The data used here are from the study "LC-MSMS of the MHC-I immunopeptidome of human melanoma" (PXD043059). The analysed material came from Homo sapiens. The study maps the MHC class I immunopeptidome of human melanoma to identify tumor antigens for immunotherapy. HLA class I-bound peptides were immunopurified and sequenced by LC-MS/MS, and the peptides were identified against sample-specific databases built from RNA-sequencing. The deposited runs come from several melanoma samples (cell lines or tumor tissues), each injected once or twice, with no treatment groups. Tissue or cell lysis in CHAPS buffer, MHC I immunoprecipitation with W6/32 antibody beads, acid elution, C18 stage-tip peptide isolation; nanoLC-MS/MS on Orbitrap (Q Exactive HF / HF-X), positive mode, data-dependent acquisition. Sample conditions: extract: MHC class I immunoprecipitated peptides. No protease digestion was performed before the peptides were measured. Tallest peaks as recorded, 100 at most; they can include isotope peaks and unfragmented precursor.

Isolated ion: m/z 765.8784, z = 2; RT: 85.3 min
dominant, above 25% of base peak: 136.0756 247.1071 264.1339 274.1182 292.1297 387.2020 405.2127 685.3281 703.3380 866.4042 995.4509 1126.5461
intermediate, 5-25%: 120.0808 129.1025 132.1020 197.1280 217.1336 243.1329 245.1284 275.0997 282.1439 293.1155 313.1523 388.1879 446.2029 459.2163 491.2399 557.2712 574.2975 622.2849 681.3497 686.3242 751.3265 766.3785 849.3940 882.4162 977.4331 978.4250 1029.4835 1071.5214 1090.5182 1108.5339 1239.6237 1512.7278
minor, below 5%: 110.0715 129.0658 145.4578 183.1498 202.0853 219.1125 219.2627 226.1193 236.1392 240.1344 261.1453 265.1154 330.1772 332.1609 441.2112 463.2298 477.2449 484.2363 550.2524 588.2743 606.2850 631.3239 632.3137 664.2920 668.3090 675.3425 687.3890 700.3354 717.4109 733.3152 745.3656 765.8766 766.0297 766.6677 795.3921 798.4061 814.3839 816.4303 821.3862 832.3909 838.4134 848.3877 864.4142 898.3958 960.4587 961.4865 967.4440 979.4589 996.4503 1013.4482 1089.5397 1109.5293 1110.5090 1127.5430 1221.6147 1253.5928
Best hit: QYLPFSNKEYEI, 0.99
Modifications: none
Chemical formula: C72H103N15O22
Monoisotopic mass: 1529.7402 Da
Mass error: +1.3 ppm
Explained intensity: 65%
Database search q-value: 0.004
Protein: Nuclear pore complex protein Nup205 (NUP205, Q92621)
Taxon: Homo sapiens
Order taken from the database: Q1-Y2, K8-Y10
Fragment ions:
immonium F: 120.0808
y1: 132.1020
immonium Y: 136.0756
internal PF-CO: 217.1336
y2-H2O: 243.1329
internal PF: 245.1284
y2: 261.1453
a2: 264.1339
b2-H2O: 274.1182
b2-NH3: 275.0997
b2: 292.1297
internal EY: 293.1155
internal SNK: 330.1772
internal PFS: 332.1609
b3-H2O: 387.2020
b3-NH3: 388.1879
b3: 405.2127
internal PFSN: 446.2029
internal FSNK: 477.2449
internal KEYE: 550.2524
internal PFSNK: 574.2975
b5-H2O: 631.3239
b5-NH3: 632.3137
y5: 681.3497
b11++: 700.3354
internal PFSNKE: 703.3380
precursor++: 765.8766
y6: 795.3921
b7-H2O: 832.3909
y7-H2O: 864.4142
y7: 882.4162
b8-NH3: 961.4865
y8: 1029.4835
b9-H2O: 1089.5397
b9-NH3: 1090.5182
y9-H2O: 1108.5339
y9-H2O isotope: 1109.5293
y9: 1126.5461
y9 isotope: 1127.5430
y10-H2O: 1221.6147
y10: 1239.6237
b10-NH3: 1253.5928